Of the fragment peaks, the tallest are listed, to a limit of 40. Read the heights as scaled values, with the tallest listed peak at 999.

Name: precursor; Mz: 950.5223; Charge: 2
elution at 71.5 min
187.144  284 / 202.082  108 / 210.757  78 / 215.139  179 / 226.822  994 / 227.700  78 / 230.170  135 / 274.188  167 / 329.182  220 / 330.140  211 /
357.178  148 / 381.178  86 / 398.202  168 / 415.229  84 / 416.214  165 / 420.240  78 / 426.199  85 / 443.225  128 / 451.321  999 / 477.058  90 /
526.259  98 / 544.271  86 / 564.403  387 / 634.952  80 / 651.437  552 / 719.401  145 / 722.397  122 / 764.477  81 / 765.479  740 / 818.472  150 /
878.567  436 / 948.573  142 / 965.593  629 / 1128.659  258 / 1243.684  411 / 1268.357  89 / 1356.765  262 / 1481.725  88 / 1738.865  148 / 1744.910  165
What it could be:
- TINSQLDYSLNSLK[+304.2071] (99%)
Formula: C77[13C]7H139N19[15N]2O28
Share of listed intensity explained: 69%
Backbone bonds with an ion: 12 of 13
Precursor neutral mass: 1899.030 Da
Order not fixed by the main ion series: T1-I2
Annotation: 187.14 (a2+), 202.08 (int NS), 215.14 (b2+), 329.18 (b3+), 330.14 (int NSQ), 357.18 (int QLD), 398.20 (b4-H2O+), 416.21 (b4+), 443.23 (int INSQ), 451.32 (y1+), 526.26 (b5-H2O+), 544.27 (b5+), 564.40 (y2+), 651.44 (y3+), 765.48 (y4+), 878.57 (y5+), 948.57 (y6-NH3+), 965.59 (y6+), 1128.66 (y7+), 1243.68 (y8+), 1356.77 (y9+)

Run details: The digesting enzyme was trypsin. The experiment used Orbitrap Fusion Lumos as its mass spectrometer.